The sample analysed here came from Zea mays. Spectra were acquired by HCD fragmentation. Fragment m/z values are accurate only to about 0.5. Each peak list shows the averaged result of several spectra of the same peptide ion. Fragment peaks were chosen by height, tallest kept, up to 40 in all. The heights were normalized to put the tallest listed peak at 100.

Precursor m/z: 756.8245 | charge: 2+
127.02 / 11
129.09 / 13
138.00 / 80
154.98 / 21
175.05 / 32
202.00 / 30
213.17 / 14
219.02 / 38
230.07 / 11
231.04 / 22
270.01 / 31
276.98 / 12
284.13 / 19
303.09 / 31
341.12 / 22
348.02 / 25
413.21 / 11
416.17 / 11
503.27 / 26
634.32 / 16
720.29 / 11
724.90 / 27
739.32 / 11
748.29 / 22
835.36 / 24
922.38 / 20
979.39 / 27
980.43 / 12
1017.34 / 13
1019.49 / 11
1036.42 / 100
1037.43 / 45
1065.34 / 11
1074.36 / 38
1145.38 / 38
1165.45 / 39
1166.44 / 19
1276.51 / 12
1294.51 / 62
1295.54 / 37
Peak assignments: 175.05 -> y1, 303.09 -> y2, 416.17 -> y3, 503.27 -> y4, 634.32 -> y5, 748.29 -> y6, 835.36 -> y7, 922.38 -> y8, 979.39 -> y9, 1036.42 -> y10, 1165.45 -> y11, 1294.51 -> y12, 219.02 -> b2, 348.02 -> b3, 1019.49 -> y10-17, 1276.51 -> y12-18, 980.43 -> y9 isotope, 1037.43 -> y10 isotope, 1166.44 -> y11 isotope, 1295.54 -> y12 isotope
Possible identities:
#1 AM[+15.9949]EEGGSSNMSLQR (99%)
Mods: oxidation on M2 | Monoisotopic mass: 1511.6344 Da | Share of listed intensity explained: 58% | Cleavages seen: 12 of 13